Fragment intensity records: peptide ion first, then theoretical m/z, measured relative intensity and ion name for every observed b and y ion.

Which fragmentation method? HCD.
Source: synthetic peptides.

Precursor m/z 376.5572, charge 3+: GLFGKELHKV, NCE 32
118.086 (22%) [y(1)+]
171.113 (38%) [b(2)+]
192.124 (4%) [y(3)++]
246.181 (100%) [y(2)+]
248.666 (6%) [y(4)++]
252.152 (3%) [b(5)++]
318.181 (3%) [b(3)+]
377.235 (31%) [y(6)++]
383.240 (77%) [y(3)+]
405.745 (94%) [y(7)++]
479.279 (76%) [y(8)++]
496.324 (30%) [y(4)+]
625.367 (60%) [y(5)+]
632.340 (6%) [b(6)+]
753.462 (15%) [y(6)+]
810.483 (51%) [y(7)+]

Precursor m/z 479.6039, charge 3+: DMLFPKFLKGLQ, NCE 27
147.076 (19%) [y(1)+]
247.075 (20%) [b(2)+]
260.160 (2%) [y(2)+]
353.218 (2%) [y(6)++]
360.159 (6%) [b(3)+]
417.266 (4%) [y(7)++]
445.277 (5%) [y(4)+]
465.792 (83%) [y(8)++]
539.326 (48%) [y(9)++]
558.361 (5%) [y(5)+]
595.868 (100%) [y(10)++]
661.389 (6%) [y(11)++]
705.429 (9%) [y(6)+]
833.524 (3%) [y(7)+]
930.577 (17%) [y(8)+]

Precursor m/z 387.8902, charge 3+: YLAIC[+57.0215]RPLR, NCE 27
175.119 (6%) [y(1)+]
277.155 (3%) [b(2)+]
351.197 (2%) [y(5)++]
385.256 (3%) [y(3)+]
407.739 (8%) [y(6)++]
443.258 (100%) [y(7)++]
494.276 (1%) [b(8)++]
499.800 (49%) [y(8)++]

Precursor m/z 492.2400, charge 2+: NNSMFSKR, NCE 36
175.119 (100%) [y(1)+]
229.093 (33%) [b(2)+]
269.161 (4%) [y(4)++]
303.214 (8%) [y(2)+]
316.125 (12%) [b(3)+]
334.681 (3%) [y(5)++]
378.197 (6%) [y(6)++]
390.246 (41%) [y(3)+]
537.314 (82%) [y(4)+]
668.355 (65%) [y(5)+]
755.387 (86%) [y(6)+]
869.430 (13%) [y(7)+]